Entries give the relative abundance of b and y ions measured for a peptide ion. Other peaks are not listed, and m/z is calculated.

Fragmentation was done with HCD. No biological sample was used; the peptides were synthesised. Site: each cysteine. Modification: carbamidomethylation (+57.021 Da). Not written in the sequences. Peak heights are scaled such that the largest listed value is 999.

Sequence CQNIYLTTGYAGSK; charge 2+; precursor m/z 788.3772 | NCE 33
147.11 (rel. 72) y1
234.14 (rel. 87) y2
289.10 (rel. 912) b2
291.17 (rel. 247) y3
362.20 (rel. 352) y4
403.14 (rel. 999) b3
516.22 (rel. 280) b4
525.27 (rel. 141) y5
582.29 (rel. 363) y6
587.31 (rel. 14) y11^2+
679.29 (rel. 46) b5
683.34 (rel. 320) y7
708.36 (rel. 8) y13^2+
784.38 (rel. 548) y8
792.37 (rel. 17) b6
893.42 (rel. 6) b7
897.47 (rel. 427) y9
1060.53 (rel. 708) y10
1173.61 (rel. 113) y11
1287.66 (rel. 188) y12

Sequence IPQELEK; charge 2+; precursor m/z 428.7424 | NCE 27
147.11 (rel. 999) y1
211.14 (rel. 31) b2
276.16 (rel. 716) y2
581.33 (rel. 346) b5
710.37 (rel. 180) b6

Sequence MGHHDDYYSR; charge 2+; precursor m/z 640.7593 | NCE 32
175.12 (rel. 162) y1
262.15 (rel. 38) y2
326.13 (rel. 494) b3
463.19 (rel. 100) b4
478.20 (rel. 644) y7^2+
546.73 (rel. 738) y8^2+
575.24 (rel. 234) y9^2+
578.21 (rel. 75) b5
588.28 (rel. 449) y4
693.24 (rel. 57) b6
703.30 (rel. 297) y5
818.33 (rel. 710) y6
856.30 (rel. 51) b7
955.39 (rel. 999) y7
1092.45 (rel. 37) y8
1149.47 (rel. 52) y9

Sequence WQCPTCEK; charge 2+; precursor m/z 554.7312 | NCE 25
147.11 (rel. 22) y1
276.16 (rel. 16) y2
315.15 (rel. 400) b2
317.65 (rel. 15) y5^2+
397.66 (rel. 43) y6^2+
436.19 (rel. 36) y3
461.69 (rel. 64) y7^2+
475.18 (rel. 134) b3
634.29 (rel. 444) y5
794.32 (rel. 999) y6
922.38 (rel. 131) y7
962.35 (rel. 11) b7